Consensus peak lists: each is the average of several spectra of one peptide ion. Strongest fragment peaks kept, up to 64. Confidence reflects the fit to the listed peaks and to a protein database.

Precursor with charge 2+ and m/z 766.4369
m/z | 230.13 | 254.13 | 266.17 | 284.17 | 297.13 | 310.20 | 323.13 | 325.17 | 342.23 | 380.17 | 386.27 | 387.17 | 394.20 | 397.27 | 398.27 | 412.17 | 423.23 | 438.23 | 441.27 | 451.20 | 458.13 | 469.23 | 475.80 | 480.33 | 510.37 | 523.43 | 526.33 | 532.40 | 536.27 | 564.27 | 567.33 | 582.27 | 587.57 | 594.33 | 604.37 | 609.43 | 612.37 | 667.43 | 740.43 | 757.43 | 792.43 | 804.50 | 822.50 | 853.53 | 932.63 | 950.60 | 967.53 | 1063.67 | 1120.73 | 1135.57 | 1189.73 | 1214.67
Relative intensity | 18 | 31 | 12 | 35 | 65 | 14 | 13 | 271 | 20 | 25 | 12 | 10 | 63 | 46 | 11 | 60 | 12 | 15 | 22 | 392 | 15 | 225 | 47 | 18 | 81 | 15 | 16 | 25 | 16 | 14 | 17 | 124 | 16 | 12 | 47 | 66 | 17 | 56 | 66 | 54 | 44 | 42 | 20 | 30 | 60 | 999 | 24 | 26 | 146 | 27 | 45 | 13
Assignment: E[Glu->pyro-Glu]AAASGLPLMVIIHK
How sure: 99%
Modified residues: cyclisation to pyroglutamate on E1
Calculated mass: 1530.8592 Da
Backbone bonds with an ion: 11 of 14
Source protein: Thioredoxin domain-containing protein 12 (Txndc12, Q498E0)
Taxon: Rattus norvegicus
Fragment annotation: 284.17 is y2+ +HK; 397.27 is y3+ +I; 510.37 is y4+ +I; 609.43 is y5+ +V; 740.43 is y6+ +M; 853.53 is y7+ +L; 950.60 is y8+ +P; 475.80 is y8++; 1063.67 is y9+ +L; 532.40 is y9++; 1120.73 is y10+ +G; 604.37 is y11++ +S; 254.13 is b3+ +E[Glu->pyro-Glu]AA; 325.17 is b4+ +A; 412.17 is b5+ +S; 469.23 is b6+ +G; 582.27 is b7+ +L; 792.43 is b9+ +PL; 1135.57 is b12+ +MVI; 380.17 is y3-NH3+; 932.63 is y8-H2O+; 1189.73 is y11-H2O+; 394.20 is b5-H2O+; 451.20 is b6-H2O+; 297.13 is a4+; 441.27 is a6+; 757.43 is prec-H2O++; 398.27 is y3+ isotope

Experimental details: Sample source (organism): Rattus norvegicus. The fragments were produced by CID. Expect fragment mass errors of up to 0.5 m/z.